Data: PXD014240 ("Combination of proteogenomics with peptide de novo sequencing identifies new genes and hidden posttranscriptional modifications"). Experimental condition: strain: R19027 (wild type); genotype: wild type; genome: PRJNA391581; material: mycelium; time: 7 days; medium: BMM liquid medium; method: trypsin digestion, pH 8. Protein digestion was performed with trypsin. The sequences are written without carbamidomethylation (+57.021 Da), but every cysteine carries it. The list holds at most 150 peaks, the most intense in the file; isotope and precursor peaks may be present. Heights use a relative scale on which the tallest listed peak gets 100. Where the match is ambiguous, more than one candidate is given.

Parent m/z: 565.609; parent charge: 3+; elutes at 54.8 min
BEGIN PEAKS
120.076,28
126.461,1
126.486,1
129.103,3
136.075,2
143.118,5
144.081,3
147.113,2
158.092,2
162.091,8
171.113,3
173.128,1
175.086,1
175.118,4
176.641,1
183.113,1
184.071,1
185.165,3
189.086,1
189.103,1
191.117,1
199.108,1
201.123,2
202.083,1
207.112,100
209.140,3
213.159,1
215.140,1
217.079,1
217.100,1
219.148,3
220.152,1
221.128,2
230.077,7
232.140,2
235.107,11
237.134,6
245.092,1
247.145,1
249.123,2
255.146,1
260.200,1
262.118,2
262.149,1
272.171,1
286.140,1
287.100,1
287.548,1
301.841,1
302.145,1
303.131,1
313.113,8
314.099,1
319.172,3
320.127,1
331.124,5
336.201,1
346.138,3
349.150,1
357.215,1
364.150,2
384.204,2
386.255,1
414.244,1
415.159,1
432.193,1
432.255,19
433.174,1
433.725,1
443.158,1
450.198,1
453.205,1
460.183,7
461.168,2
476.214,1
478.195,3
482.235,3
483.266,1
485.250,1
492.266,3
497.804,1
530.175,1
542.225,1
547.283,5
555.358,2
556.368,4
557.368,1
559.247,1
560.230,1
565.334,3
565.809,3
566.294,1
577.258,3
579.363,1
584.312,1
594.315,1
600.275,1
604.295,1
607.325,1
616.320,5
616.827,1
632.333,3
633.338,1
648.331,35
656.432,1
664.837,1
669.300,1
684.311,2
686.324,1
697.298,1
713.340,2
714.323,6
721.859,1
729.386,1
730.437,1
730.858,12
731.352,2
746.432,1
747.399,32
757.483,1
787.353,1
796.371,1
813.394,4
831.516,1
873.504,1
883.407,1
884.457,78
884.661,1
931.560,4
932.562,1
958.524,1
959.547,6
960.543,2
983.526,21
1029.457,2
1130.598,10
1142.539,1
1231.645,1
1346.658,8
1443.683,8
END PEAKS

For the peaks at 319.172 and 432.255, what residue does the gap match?
A difference of 113.083 is observed; it matches leucine or isoleucine (L/I), residue mass 113.084.

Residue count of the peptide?
The peptide is 15 residues long.

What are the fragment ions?
175.118 [y1 +R], 232.140 [y2 +G], 319.172 [y3 +S], 432.255 [y4 +L], 547.283 [y5 +D], 648.331 [y6 +T], 747.399 [y7 +V], 884.457 [y8 +H], 983.526 [y9 +V], 492.266 [y9²⁺], 1130.598 [y10 +F], 1231.645 [y11 +T], 616.320 [y11²⁺], 1346.658 [y12 +D], 730.858 [y13²⁺ +N], 235.107 [b2 +SF], 349.150 [b3 +N], 158.092 [y1-NH3], 302.145 [y3-NH3], 414.244 [y4-H2O], 729.386 [y7-H2O], 433.725 [y8-H2O²⁺], 483.266 [y9-H2O²⁺], 607.325 [y11-H2O²⁺], 664.837 [y12-H2O²⁺], 1443.683 [y13-NH3], 721.859 [y13-H2O²⁺], 217.100 [b2-H2O], 207.112 [a2], 173.128 [int(VT-CO)], 183.113 [int(VT-H2O)], 201.123 [int(VT)], 202.083 [int(ND-CO)], 209.140 [int(VH-CO)], 219.148 [int(FV-CO)], 221.128 [int(TF-CO)], 230.077 [int(ND)], 237.134 [int(VH)], 247.145 [int(FV)], 249.123 [int(TF)], 262.118 [int(FN)], 313.113 [int(NDT-H2O)], 331.124 [int(NDT)], 336.201 [int(VHV)], 346.138 [int(DTF-H2O)], 364.150 [int(DTF)], 384.204 [int(FVH)], 478.195 [int(FNDT)], 485.250 [int(TFVH)], 220.152 [int(FV-CO)+i], 616.827 [y11²⁺+i]

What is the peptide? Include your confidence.
SFNDTFVHVTDLSGR (prob. 0.99)

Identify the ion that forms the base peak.
The ion at m/z 207.112 is a2, corresponding to the first 2 residues (SF), charge 1+, minus CO.

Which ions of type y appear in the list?
y1, y2, y3, y4, y5, y6, y7, y8, y9, y10, y11, y12 and y13.